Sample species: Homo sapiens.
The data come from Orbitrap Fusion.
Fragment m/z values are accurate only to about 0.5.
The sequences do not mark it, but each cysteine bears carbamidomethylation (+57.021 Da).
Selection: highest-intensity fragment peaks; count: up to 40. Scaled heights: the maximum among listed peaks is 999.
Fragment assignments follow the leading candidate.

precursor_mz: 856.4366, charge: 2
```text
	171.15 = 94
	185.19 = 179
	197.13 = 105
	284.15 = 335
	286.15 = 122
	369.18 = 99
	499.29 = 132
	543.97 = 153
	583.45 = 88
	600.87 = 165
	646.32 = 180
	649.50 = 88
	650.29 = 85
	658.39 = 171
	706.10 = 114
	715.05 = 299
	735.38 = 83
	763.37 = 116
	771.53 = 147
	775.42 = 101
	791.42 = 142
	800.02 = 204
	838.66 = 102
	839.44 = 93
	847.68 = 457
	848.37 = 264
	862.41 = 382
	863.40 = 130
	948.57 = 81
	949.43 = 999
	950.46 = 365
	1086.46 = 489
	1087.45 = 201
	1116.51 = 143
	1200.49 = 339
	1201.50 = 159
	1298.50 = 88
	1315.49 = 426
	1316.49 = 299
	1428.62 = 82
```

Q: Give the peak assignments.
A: 949.43 y8 | 1086.46 y9 | 847.68 prec-H2O++ | 1315.49 y11 | 862.41 y7 | 950.46 y8 isotope | 1200.49 y10 | 284.15 b3 | 715.05 y12++ | 1316.49 y11 isotope | 848.37 prec-NH3++ | 800.02 y14++ | 1087.45 y9 isotope | 646.32 y5 | 185.19 y1 | 658.39 y11++ | 600.87 y10++ | 1201.50 y10 isotope | 543.97 y9++ | 771.53 y13++ | 499.29 y4 | 863.40 y7 isotope | 286.15 y2 | 763.37 b7 | 775.42 y6 | 369.18 a4 | 171.15 b2 | 1298.50 y11-NH3 | 649.50 y11-H2O++ | 735.38 a7 | 1428.62 y12

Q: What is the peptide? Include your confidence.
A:
- LGLLDNHSSEFNVTR[Label:13C(6)15N(4)] (0.99)

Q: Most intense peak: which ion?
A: The signal at m/z 949.43 corresponds to y8, namely the last 8 residues (SSEFNVTR), charge 1+.